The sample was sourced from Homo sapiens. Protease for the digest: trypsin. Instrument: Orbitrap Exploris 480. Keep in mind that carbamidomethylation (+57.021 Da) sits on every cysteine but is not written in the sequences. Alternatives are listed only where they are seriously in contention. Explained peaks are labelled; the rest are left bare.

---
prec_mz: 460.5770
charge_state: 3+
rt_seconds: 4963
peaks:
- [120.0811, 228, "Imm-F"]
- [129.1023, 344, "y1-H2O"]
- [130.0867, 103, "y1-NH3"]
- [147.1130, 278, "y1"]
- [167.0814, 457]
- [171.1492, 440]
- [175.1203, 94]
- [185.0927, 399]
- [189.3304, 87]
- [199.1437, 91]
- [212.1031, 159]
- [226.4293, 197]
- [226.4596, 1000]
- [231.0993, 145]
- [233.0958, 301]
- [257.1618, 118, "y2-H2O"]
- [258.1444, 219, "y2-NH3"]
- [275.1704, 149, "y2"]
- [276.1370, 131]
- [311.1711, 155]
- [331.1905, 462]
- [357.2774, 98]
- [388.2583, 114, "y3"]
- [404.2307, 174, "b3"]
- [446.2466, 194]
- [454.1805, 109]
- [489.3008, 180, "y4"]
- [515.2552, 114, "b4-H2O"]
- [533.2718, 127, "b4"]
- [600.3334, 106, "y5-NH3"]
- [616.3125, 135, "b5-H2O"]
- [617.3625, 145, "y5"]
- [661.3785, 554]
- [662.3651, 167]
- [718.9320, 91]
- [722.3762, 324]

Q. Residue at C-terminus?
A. That is lysine (K).

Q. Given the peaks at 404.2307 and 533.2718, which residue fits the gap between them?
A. A gap of 129.0411 fits glutamate (E), residue mass 129.0426.

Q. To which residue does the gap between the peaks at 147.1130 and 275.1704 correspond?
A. gap=128.0574; residue=glutamine (Q); residue mass=128.0586

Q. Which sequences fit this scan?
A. KFQETEQTIQK
Est. probability: 99%

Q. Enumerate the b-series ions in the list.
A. b3 and b4.

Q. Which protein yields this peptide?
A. EMILIN-2 (EMILIN2, Q9BXX0), residues 593 to 603.